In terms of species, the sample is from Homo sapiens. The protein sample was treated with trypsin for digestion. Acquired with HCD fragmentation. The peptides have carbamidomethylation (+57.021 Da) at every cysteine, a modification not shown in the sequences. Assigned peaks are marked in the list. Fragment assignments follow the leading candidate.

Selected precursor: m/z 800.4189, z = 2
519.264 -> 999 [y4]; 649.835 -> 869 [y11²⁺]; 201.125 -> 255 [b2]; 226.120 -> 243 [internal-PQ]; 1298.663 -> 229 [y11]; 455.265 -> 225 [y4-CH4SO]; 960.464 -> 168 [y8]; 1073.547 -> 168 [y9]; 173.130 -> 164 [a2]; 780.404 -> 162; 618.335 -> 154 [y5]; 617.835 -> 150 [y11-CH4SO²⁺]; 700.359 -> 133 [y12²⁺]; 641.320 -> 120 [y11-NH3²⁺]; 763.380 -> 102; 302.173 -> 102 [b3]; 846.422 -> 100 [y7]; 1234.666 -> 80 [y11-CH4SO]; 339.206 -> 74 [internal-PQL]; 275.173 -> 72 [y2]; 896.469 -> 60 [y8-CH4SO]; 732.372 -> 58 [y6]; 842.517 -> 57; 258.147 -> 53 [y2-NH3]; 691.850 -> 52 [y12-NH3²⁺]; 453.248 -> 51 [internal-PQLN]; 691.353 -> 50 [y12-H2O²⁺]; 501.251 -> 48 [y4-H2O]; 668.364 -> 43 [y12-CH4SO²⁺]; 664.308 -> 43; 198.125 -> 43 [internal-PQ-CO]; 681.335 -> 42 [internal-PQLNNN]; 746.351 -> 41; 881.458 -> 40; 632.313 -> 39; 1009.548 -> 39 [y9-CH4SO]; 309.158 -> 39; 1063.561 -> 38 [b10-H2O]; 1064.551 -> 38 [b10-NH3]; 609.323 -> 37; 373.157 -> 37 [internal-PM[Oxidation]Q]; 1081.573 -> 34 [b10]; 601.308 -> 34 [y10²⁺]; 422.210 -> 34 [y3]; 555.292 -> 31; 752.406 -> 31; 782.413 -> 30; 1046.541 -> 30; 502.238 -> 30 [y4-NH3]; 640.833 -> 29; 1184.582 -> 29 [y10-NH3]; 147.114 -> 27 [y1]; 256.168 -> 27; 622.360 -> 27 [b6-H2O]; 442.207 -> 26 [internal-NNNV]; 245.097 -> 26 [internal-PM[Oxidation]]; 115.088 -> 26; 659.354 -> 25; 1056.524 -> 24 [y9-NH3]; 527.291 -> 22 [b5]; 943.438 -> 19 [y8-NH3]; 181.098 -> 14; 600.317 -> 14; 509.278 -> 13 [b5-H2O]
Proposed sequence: SLTPQLNNNVPM[Oxidation]QK (confidence 99%)
Modified residues: oxidation on M12
Bonds covered: 12 of 13
Source protein: Cas scaffolding protein family member 4 (CASS4, Q9NQ75)
Residues: 289-302
Species: Homo sapiens
Observed mass: 1598.823 Da